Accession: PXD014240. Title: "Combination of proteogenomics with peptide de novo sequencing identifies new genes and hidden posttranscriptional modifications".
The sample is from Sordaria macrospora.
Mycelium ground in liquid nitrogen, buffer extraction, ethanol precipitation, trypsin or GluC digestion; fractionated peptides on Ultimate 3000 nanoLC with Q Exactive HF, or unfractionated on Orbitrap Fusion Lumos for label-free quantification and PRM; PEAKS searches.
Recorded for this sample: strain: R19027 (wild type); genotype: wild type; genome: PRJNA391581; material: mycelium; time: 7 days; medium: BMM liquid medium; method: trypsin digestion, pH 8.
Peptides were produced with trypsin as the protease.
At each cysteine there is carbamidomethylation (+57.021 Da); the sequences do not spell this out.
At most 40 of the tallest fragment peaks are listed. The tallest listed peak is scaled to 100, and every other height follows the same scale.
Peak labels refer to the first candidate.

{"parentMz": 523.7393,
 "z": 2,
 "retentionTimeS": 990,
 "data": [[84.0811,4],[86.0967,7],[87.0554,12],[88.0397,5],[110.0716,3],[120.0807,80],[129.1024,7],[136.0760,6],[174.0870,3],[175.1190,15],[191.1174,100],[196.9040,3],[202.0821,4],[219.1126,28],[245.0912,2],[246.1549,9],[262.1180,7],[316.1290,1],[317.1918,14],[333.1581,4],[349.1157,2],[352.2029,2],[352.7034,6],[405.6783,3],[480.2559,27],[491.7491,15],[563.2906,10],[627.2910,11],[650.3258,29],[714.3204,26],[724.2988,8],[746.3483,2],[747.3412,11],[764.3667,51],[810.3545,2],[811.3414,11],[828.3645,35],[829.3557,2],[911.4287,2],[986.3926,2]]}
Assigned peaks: 175.1190 y1, 246.1549 y2, 317.1918 y3, 480.2559 y4, 627.2910 y5, 714.3204 y6, 828.3645 y7, 219.1126 b2, 333.1581 b3, 563.2906 y5-CH4SO, 650.3258 y6-CH4SO, 764.3667 y7-CH4SO, 810.3545 y7-H2O, 811.3414 y7-NH3, 405.6783 y7-H2O 2+, 316.1290 b3-NH3, 191.1174 a2, 174.0870 internal-NS-CO, 202.0821 internal-NS, 262.1180 internal-FN, 349.1157 internal-NSM[+15.9949], 87.0554 imm N, 120.0807 imm F, 136.0760 imm Y
Proposed peptide: AFNSM[+15.9949]YAAR 0.99
Chemical formula: C45H67N13O14S | Theoretical neutral mass: 1045.4651 Da | Precursor mass error: -1.0 ppm | Explained intensity: 86% | Bonds covered: 7 of 8 | Protein's organism: Sordaria macrospora | Order not fixed by the main ion series: A1-F2